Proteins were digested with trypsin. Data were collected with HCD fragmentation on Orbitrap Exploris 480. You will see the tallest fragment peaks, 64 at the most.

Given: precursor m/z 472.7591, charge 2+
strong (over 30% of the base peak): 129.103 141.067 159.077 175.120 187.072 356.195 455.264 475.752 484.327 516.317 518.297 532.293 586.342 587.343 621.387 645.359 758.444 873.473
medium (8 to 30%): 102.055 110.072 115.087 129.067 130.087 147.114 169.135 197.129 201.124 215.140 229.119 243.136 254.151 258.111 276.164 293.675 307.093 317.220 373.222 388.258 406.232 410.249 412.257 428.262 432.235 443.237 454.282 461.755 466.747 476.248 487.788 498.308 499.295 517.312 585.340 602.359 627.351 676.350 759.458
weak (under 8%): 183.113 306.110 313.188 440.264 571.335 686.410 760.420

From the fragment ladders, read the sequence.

At charge 2+, a precursor m/z of 472.7591 gives a neutral mass of 943.504 Da.

y series from the C-terminal end, starting value H2O + H+ (19.018):
y1 147.114: +128.096 = K
y3 317.220: +170.106 = a mass that would fit A + V, or G + L/I
y4 388.258: +71.038 = A
y5 516.317: +128.059 = Q
y6 645.359: +129.042 = E
y7 758.444: +113.085 = L/I
y8 873.473: +115.029 = D
MH+ minus the last y ion: 71.04 = A

The steps fix ADLEQA[170.106]K, where a mass stands for residues that they leave open. Any L could be I.

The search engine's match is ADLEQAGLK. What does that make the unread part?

GL weighs 170.106, for the gap of 170.106.
Total: 943.497 Da calculated, 943.504 Da from the precursor.

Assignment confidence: 0.99
Assignments:
immonium E	102.055
y(1)-H2O	129.103
y(1)-NH3	130.087
y(1)	147.114
a(2)	159.077
b(2)	187.072
y(3)	317.220
y(4)	388.258
y(5)-NH3	499.295
y(5)	516.317
y(6)-H2O	627.351
y(6)	645.359
y(7)	758.444
y(8)	873.473